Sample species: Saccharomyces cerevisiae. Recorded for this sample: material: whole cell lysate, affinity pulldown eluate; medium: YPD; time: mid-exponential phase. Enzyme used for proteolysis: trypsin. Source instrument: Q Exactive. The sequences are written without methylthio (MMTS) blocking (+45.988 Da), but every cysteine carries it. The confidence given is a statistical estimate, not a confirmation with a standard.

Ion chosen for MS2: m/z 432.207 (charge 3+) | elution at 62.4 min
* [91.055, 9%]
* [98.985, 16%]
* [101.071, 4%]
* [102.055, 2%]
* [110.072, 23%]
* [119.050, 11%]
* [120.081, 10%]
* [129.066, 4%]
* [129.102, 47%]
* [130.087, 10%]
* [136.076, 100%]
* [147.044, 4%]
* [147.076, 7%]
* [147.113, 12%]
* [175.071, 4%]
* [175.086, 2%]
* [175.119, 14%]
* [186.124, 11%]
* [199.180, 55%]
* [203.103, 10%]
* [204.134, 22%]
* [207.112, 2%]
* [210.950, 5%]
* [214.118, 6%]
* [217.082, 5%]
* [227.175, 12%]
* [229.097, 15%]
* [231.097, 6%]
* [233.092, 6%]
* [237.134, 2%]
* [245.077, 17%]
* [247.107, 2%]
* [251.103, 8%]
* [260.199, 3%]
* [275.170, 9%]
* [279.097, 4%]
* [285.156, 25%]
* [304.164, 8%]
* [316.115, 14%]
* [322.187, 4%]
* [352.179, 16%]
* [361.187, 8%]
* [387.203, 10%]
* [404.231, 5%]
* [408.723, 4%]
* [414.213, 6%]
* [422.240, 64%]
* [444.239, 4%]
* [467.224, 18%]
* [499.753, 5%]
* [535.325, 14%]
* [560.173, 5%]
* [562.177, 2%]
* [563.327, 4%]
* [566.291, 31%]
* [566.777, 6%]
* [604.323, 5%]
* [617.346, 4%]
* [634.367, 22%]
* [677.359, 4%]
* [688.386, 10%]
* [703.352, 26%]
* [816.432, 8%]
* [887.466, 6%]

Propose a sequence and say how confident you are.
YDEALHVYER - 0.99

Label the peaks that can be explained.
imm. E = 102.055, imm. H = 110.072, imm. Y = 136.076, y1 = 175.119, a2 = 251.103, b2 = 279.097, y2 = 304.164, internal DEA = 316.115, internal ALH = 322.187, y5 2+ = 352.179, y6 2+ = 408.723, y7 2+ = 444.239, y3 = 467.224, y8-H2O 2+ = 499.753, y4 = 566.291, y5 = 703.352, y6 = 816.432, y7 = 887.466

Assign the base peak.
The peak at m/z 136.076 belongs to imm. Y, i.e. the immonium ion of tyrosine.

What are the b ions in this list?
b2.

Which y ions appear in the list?
y1, y2, y3, y4, y5, y6 and y7.

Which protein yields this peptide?
N-terminal acetyltransferase B complex subunit MDM20 (MDM20, Q12387), residues 91 to 100.